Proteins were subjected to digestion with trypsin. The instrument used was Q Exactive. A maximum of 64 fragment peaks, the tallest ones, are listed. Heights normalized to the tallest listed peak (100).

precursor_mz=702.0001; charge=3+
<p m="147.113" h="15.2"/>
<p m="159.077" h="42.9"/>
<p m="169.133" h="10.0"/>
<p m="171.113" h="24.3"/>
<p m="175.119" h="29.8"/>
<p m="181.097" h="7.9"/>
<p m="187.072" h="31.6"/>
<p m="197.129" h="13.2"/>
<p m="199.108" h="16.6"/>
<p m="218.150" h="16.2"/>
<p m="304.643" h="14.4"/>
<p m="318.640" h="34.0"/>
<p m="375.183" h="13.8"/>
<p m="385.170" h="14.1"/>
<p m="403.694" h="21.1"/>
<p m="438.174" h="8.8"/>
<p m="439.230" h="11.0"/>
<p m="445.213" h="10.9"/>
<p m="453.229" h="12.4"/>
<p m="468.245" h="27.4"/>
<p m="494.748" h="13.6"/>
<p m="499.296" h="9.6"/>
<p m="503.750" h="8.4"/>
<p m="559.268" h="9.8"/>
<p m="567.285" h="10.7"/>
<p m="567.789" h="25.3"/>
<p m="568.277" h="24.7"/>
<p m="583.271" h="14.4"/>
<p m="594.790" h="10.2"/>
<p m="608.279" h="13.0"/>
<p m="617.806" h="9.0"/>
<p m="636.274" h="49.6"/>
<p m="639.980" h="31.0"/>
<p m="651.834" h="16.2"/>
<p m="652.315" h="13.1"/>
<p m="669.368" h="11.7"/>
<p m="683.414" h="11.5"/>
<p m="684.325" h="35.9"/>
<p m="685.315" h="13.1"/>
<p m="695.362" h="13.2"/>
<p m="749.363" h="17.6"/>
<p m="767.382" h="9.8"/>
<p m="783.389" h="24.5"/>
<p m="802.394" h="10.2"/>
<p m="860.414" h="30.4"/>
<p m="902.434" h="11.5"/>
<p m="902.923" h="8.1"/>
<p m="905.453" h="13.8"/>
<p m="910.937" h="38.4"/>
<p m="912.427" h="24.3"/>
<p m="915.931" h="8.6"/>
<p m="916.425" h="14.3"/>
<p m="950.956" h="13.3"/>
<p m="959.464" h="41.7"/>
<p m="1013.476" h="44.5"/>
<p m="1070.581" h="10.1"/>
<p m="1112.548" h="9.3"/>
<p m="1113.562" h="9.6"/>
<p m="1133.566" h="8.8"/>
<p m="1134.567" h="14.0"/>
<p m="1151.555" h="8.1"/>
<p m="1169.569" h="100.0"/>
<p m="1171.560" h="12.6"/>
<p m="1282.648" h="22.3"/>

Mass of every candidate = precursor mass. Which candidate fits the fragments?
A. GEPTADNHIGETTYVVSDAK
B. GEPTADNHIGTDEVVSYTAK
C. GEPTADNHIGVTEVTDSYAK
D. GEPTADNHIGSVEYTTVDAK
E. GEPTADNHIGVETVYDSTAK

Which one? C, GEPTADNHIGVTEVTDSYAK.

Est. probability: 99%
Fragment ions: y1 at 147.113 | a2 at 159.077 | int IG at 171.113 | int PT-H2O at 181.097 | b2 at 187.072 | int PT at 199.108 | y2 at 218.150 | b4 at 385.170 | int ADNH at 438.174 | y4 at 468.245 | y5 at 583.271 | int PTADNH at 636.274 | y18³⁺ at 639.980 | y6 at 684.325 | y14²⁺ at 767.382 | y7 at 783.389 | y16²⁺ at 860.414 | y17²⁺ at 910.937 | y8 at 912.427 | y18-NH3²⁺ at 950.956 | y18²⁺ at 959.464 | y9 at 1013.476 | y10 at 1112.548 | y11-H2O at 1151.555 | y11 at 1169.569 | y12 at 1282.648